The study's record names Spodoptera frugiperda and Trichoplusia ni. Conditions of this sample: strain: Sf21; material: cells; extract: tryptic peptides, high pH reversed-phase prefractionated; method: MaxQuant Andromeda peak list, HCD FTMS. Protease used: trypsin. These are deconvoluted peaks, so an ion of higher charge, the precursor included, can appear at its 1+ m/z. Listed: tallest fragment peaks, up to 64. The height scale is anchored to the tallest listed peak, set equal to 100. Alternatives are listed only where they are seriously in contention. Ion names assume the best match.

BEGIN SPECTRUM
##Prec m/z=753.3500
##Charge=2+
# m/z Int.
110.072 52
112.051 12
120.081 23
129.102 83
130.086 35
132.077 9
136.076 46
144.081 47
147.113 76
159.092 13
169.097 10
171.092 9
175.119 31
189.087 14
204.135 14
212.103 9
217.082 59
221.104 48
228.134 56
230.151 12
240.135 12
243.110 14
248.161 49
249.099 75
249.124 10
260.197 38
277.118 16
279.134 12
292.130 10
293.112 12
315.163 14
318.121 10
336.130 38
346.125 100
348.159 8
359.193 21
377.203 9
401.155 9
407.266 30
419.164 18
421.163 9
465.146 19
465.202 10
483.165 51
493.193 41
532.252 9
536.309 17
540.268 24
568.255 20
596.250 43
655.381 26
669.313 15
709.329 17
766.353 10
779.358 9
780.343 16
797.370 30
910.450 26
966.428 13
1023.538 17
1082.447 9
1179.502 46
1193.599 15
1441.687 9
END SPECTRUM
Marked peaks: 147.11 -> y1 +K | 248.16 -> y2 +T | 377.20 -> y3 +E | 540.27 -> y4 +Y | 669.31 -> y5 +E | 797.37 -> y6 +Q | 910.45 -> y7 +I | 1023.54 -> y8 +L | 249.10 -> b2 +(pyro)-QH | 336.13 -> b3 +S | 483.17 -> b4 +M(ox) | 596.25 -> b5 +L | 709.33 -> b6 +I | 966.43 -> b8 +QE | 129.10 -> y1-H2O | 130.09 -> y1-NH3 | 230.15 -> y2-H2O | 359.19 -> y3-H2O | 779.36 -> y6-H2O | 780.34 -> y6-NH3 | 1193.60 -> y10-CH4SO | 318.12 -> b3-H2O | 419.16 -> b4-CH4SO | 532.25 -> b5-CH4SO | 221.10 -> a2 | 568.26 -> a5 | 293.11 -> internal EY | 348.16 -> internal SM(ox)L | 110.07 -> imm. H | 136.08 -> imm. Y
Rank 1: (pyro)-QHSM(ox)LIQEYETK
Chance of being right: 0.99
Close rivals: none close
Mods: cyclisation to pyroglutamate on the N-terminus and oxidation on M4; Chemical formula: C65H100N16O23S; Error: -0.9 ppm; Precursor neutral mass: 1504.685 Da; Stretches of unproven order: Q1-H2